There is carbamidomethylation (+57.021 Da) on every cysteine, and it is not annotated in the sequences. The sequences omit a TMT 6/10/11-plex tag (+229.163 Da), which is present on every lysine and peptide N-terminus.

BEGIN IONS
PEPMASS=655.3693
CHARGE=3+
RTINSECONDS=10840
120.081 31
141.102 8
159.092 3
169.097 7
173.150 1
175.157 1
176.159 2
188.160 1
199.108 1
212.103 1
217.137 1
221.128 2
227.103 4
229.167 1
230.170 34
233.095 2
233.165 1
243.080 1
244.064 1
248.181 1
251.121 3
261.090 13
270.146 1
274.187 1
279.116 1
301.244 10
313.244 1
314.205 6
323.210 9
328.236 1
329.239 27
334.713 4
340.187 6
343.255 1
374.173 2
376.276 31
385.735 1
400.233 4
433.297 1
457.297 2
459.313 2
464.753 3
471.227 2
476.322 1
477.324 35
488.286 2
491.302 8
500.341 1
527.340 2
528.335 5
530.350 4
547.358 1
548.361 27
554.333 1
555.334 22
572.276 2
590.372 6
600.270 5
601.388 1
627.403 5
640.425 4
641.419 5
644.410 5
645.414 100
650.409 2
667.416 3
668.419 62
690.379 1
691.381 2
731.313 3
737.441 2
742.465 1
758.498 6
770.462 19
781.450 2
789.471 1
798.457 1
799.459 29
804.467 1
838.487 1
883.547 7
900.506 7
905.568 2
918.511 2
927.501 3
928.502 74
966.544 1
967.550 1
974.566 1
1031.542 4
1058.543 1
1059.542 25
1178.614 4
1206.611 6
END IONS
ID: VPELMEMFLPATK
Confidence in the match: secure
Not ruled out: none in contention
Mass error: -3.4 ppm | Explained intensity: 83% | Cleavages seen: 11 of 12 | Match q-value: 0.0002 | Protein: AP-1 complex subunit gamma-1 (AP1G1, O43747) | Residues: 168-180 | Organism: Homo sapiens | Measured neutral mass: 1963.086 Da | Order taken from the database: P2-E3
Annotated peaks: 120.081 F immonium; 141.102 int PA-CO; 169.097 int PA; 199.108 int PE-CO; 227.103 int PE; 230.170 intact tag; 233.095 int ME-CO; 243.080 int ME-H2O; 251.121 int MF-CO; 261.090 int ME; 270.146 int PAT; 279.116 int MF; 301.244 a1; 314.205 y4-H2O++; 323.210 y4++; 329.239 b1; 340.187 int PEL; 374.173 int ELM; 376.276 y1; 459.313 y2-H2O; 471.227 int PELM; 477.324 y2; 527.340 a3; 530.350 y3-H2O; 548.361 y3; 555.334 b3; 600.270 int PELME; 627.403 y4-H2O; 640.425 a4; 645.414 y4; 650.409 b4-H2O; 668.419 b4; 731.313 int PELMEM; 758.498 y5; 781.450 b5-H2O; 799.459 b5; 900.506 a6; 905.568 y6; 928.502 b6; 1031.542 a7; 1059.542 b7; 1178.614 a8; 1206.611 b8

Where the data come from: This sample is of Homo sapiens origin. Sample details: material: lung tissue; clinical group: never-smoker lung adenocarcinoma without EGFR or ALK alteration; extract: tryptic peptides, high-pH reversed-phase fraction, global proteome; fraction: 24. The protein sample was treated with trypsin for digestion. Spectra were recorded on Q Exactive using HCD fragmentation.